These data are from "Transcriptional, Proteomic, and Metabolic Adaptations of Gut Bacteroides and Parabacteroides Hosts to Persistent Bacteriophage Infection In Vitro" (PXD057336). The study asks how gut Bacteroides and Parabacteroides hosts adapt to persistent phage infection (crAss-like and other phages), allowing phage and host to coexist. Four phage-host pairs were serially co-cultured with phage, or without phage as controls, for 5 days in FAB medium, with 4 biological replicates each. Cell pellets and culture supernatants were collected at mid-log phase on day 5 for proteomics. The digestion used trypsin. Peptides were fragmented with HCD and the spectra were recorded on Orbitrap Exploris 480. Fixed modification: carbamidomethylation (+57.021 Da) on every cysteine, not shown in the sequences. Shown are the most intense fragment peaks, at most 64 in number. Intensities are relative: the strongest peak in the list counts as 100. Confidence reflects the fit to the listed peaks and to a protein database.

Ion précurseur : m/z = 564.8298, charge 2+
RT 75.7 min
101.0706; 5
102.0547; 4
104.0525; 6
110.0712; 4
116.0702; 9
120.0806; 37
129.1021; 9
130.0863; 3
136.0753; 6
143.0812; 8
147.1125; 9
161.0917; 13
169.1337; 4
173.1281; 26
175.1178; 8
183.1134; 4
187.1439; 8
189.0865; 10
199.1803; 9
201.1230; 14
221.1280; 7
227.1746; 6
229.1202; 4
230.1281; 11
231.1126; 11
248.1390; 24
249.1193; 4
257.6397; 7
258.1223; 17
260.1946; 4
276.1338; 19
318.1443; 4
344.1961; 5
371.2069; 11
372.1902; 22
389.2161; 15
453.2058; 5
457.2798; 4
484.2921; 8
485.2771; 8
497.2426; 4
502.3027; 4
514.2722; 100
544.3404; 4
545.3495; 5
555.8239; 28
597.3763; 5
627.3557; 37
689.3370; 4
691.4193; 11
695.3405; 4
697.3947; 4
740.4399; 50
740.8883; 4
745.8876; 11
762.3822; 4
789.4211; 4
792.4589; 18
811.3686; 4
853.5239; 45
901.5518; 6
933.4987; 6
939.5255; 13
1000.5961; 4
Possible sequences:
- QFILLPGNAR (prob. 99%)
Elemental formula: C52H85N15O13
Theoretical neutral mass: 1127.6451 Da
Precursor error: -0.1 ppm
Identified fragments:
101.0706	a(1)+
120.0806	imm(F)
175.1178	y(1)+
199.1803	int IL-CO
227.1746	int IL
248.1390	a(2)+
257.6397	y(5)++
258.1223	b(2)-H2O+
276.1338	b(2)+
371.2069	b(3)-H2O+
372.1902	b(3)-NH3+
389.2161	b(3)+
484.2921	b(4)-H2O+
485.2771	b(4)-NH3+
497.2426	y(5)-NH3+
502.3027	b(4)+
514.2722	y(5)+
555.8239	prec-H2O++
597.3763	b(5)-H2O+
627.3557	y(6)+
740.4399	y(7)+
853.5239	y(8)+
1000.5961	y(9)+